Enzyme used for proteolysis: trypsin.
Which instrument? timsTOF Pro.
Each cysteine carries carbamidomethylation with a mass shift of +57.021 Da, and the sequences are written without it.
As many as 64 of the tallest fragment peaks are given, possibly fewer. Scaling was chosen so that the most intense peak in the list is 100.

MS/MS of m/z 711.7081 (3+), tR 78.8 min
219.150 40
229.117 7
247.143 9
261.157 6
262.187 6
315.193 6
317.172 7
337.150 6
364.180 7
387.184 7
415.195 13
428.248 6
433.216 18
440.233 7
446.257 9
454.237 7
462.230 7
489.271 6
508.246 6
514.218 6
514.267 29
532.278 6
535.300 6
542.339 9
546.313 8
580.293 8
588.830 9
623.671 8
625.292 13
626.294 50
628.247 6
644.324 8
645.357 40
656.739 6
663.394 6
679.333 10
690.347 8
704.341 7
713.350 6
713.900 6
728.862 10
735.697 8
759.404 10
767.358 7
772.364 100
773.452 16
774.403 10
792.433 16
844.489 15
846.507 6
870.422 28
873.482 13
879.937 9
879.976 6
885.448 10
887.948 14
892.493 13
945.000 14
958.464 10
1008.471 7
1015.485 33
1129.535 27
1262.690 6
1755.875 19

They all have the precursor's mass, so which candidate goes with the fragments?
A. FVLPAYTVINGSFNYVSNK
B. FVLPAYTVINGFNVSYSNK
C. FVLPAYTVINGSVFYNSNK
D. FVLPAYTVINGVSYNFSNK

Answer: C
Match counts for b and y ions: 8 for A, 7 for B, 11 for C and 8 for D.

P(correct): 0.99
Fragment assignments:
261.16	y(2)+
462.23	y(4)+
625.29	y(5)+
772.36	y(6)+
958.46	y(8)+
1015.49	y(9)+
508.25	y(9)++
1129.54	y(10)+
247.14	b(2)+
792.43	b(7)+
1262.69	b(12)+
713.35	y(13)-NH3++
1755.88	y(16)-H2O+
873.48	b(8)-H2O+
219.15	a(2)+
428.25	internal TVIN
532.28	internal PAYTV
645.36	internal PAYTVI